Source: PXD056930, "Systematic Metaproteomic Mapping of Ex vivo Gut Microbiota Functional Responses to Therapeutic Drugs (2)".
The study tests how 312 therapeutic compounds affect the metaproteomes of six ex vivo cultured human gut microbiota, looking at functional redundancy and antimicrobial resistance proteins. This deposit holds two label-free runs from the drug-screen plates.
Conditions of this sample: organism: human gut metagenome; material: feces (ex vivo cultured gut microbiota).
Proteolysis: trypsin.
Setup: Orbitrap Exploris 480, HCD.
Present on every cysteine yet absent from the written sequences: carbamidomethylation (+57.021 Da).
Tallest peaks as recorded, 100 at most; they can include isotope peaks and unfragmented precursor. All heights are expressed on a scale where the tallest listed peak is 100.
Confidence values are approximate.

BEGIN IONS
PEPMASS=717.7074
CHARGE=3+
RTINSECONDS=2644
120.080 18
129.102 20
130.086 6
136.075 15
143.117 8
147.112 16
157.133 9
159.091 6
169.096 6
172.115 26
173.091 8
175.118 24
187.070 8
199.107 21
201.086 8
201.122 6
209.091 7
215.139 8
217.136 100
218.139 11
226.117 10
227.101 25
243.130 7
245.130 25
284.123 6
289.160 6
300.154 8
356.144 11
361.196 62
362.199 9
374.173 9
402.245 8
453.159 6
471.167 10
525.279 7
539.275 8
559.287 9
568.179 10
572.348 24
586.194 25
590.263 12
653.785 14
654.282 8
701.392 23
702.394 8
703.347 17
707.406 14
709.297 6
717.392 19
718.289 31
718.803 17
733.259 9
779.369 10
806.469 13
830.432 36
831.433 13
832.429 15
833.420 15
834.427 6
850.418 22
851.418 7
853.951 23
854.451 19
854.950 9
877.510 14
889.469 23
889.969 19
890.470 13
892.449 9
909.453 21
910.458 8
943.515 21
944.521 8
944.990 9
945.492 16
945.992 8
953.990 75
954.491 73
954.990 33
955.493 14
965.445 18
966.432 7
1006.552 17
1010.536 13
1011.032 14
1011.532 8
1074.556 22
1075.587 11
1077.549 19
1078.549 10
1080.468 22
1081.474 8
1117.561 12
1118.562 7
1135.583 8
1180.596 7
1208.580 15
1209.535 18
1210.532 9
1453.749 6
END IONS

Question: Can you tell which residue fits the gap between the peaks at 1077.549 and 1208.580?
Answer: Subtraction gives 131.031, which matches the residue mass of methionine (M) (131.040).

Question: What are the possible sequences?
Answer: MIEAPRPNPAMIEEGLLNR
Estimated confidence: 99%

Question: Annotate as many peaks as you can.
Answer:
  217.136 a2
  953.990 y17(2+)
  954.491 y17(2+)+i
  830.432 y7
  954.990 y17(2+)+2i
  245.130 b2
  175.118 y1
  572.348 y5
  889.469 y16(2+)
  701.392 y6
  853.951 y15(2+)
  1074.556 y9
  909.453 b8
  943.515 y8
  889.969 y16(2+)+i
  854.451 y15(2+)+i
  1077.549 b10
  945.492 y17-18(2+)+i
  1208.580 b11
  1011.032 y18(2+)+i
  955.493 y17(2+)+3i
  1010.536 y18(2+)
  890.470 y16(2+)+2i
  831.433 y7+i
  218.139 a2+i
  1078.549 b10+i
  374.173 b3
  944.990 y17-18(2+)
  854.950 y15(2+)+2i
  910.458 b8+i
  945.992 y17-18(2+)+2i
  702.394 y6+i
  539.275 b10(2+)
  173.091 int EA-28
  944.521 y8+i
  187.070 int EG
  201.086 int EA
  300.154 int EGL
  402.245 y3
  1011.532 y18(2+)+2i
  1180.596 a11
  289.160 y2
  169.096 int AP
  1453.749 y13

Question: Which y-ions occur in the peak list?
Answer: y1, y2, y3, y5, y6, y7, y8, y9, y13, y15, y16, y17 and y18.

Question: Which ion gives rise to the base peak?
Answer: That's a2 at m/z 217.136, in other words the first 2 residues (MI), charge 1+, minus CO.

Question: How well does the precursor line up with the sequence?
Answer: Referenced to the computed m/z of 717.7065, the error is +1.3 ppm.

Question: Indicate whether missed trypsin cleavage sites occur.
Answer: No missed sites.